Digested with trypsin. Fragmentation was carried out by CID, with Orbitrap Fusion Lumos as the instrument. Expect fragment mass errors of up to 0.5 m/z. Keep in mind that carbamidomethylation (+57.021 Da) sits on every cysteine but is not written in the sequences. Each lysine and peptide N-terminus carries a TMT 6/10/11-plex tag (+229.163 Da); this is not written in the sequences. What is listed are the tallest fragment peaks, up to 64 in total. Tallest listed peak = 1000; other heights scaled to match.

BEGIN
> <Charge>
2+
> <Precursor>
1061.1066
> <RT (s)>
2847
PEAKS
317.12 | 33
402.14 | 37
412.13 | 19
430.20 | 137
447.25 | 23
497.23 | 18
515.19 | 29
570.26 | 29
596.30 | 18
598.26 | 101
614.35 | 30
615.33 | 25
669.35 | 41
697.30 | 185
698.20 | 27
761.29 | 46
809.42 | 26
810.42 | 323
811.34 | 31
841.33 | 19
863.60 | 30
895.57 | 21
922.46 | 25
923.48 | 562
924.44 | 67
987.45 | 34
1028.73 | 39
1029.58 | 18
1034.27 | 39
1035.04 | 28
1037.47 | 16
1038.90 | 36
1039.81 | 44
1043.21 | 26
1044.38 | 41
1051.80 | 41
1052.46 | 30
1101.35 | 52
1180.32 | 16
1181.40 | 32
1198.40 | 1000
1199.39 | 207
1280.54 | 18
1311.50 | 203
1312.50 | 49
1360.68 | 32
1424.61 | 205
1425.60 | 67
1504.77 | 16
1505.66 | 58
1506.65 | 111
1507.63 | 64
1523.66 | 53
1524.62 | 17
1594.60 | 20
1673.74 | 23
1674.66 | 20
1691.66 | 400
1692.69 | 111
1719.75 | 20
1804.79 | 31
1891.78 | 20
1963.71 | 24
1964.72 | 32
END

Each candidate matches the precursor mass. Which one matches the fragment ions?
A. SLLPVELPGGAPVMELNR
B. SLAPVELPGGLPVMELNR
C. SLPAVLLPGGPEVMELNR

C - SLPAVLLPGGPEVMELNR. Number of matched b and y ions: 9 for A, 15 for B and 20 for C.

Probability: 0.99
Peak labels: b(1) = 317.12; b(2)-18 = 412.13; b(2) = 430.20; a(4) = 570.26; b(4) = 598.26; a(5) = 669.35; b(5) = 697.30; b(5) M+1 = 698.20; y(6) = 761.29; b(6) = 810.42; b(6) M+1 = 811.34; a(7) = 895.57; b(7) = 923.48; b(7) M+1 = 924.44; y(8) = 987.45; y(9) = 1044.38; y(10) = 1101.35; y(11)-17 = 1181.40; y(11) = 1198.40; y(11) M+1 = 1199.39; y(12) = 1311.50; y(12) M+1 = 1312.50; b(12) = 1360.68; y(13) = 1424.61; y(13) M+1 = 1425.60; y(14)-18 = 1505.66; y(14)-17 = 1506.65; y(14)-17 M+1 = 1507.63; y(14) = 1523.66; y(14) M+1 = 1524.62; y(16)-18 = 1673.74; y(16) = 1691.66; y(16) M+1 = 1692.69; b(15) = 1719.75; y(17) = 1804.79